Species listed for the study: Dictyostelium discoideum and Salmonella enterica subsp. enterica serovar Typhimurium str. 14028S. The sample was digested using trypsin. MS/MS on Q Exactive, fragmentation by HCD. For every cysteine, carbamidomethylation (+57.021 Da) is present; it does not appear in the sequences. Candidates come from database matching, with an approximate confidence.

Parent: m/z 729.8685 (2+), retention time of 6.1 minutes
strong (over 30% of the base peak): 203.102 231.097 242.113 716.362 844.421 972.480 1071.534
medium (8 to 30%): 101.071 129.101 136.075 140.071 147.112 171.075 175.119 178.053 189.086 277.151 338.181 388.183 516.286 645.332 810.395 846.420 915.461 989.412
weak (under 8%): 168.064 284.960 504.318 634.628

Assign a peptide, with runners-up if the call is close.
STAQVQQAQENVR [almost certain]

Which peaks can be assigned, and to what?
y1 (175.119) | y5 (645.332) | y6 (716.362) | y7 (844.421) | y8 (972.480) | y9 (1071.534) | b2 (189.086) | b4 (388.183) | b2-H2O (171.075) | b3-H2O (242.113) | imm(Q) (101.071)